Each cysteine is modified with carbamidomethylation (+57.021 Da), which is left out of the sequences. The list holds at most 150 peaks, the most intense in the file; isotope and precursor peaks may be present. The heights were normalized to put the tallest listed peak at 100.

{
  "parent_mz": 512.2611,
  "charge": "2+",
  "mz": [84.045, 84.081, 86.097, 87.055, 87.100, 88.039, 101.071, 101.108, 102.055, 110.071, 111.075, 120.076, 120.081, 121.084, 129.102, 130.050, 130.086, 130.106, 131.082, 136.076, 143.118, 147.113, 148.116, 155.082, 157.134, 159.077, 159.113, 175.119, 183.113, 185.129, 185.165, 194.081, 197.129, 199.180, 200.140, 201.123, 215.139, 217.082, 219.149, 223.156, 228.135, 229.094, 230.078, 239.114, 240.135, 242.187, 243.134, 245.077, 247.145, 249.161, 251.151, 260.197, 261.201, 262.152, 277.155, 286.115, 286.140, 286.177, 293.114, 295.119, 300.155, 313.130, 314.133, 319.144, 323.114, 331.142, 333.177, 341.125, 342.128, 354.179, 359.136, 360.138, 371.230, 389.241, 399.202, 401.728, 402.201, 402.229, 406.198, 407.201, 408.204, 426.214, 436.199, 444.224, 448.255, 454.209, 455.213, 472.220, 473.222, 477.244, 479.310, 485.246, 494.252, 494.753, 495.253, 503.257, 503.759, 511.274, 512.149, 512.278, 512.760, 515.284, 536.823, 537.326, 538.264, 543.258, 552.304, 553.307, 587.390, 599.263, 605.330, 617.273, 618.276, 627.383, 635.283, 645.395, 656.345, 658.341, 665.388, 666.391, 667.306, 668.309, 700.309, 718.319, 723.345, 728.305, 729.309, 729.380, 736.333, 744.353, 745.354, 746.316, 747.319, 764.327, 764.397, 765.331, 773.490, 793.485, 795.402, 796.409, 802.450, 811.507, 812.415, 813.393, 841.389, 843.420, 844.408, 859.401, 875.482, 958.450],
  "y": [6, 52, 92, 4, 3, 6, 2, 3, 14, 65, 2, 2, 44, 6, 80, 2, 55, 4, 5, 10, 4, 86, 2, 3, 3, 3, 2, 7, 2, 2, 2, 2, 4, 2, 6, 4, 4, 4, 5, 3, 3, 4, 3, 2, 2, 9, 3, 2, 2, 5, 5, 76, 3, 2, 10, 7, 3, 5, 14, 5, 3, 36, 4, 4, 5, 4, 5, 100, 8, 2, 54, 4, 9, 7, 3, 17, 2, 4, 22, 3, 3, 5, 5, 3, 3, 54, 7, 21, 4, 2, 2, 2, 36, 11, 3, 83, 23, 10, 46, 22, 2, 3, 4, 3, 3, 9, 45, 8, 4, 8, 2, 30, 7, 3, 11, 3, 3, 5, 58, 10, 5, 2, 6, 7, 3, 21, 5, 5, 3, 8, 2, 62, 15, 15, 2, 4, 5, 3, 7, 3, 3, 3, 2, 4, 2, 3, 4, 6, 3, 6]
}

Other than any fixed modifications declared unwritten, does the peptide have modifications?
Yes, modified as follows: oxidation on W4.

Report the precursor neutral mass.
1022.508 Da, obtained as 2 × (m/z − 1.00728).

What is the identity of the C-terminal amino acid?
That is lysine (K).

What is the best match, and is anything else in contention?
VEFW[Oxidation]GELK
Assignment confidence: confident
Lower-ranked matches: none found

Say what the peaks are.
immonium E-H2O = 84.05, immonium K-NH3 = 84.08, immonium L/I = 86.10, immonium L/I iso1 = 87.10, immonium K = 101.11, immonium E = 102.06, immonium F = 120.08, immonium F iso1 = 121.08, y1-H2O = 129.10, y1-NH3 = 130.09, y1-H2O iso1 = 130.11, y1 = 147.11, y1 iso1 = 148.12, a2 = 201.12, int EL-CO = 215.14, y2-H2O = 242.19, int EL = 243.13, y2 = 260.20, y2 iso1 = 261.20, int GEL = 300.16, y3-H2O = 371.23, y3 = 389.24, y7-NH3++ = 454.21, p-H2O++ = 503.26, p-H2O++ iso1 = 503.76, b5-H2O = 617.27, b5-H2O iso1 = 618.28, b5 = 635.28, a6 = 736.33, b6-H2O = 746.32, b6-H2O iso1 = 747.32, b6 = 764.33, b6 iso1 = 765.33, y6 = 795.40, y6 iso1 = 796.41, b7-H2O = 859.40

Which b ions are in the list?
b5 and b6.

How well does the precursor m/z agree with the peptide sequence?
m/z calculated: 512.2609. Resulting error: +0.3 ppm.

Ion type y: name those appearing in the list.
y1, y2, y3 and y6.

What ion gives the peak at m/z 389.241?
The peak at m/z 389.241 comes from y3, that is, the last 3 residues (ELK), charge 1+.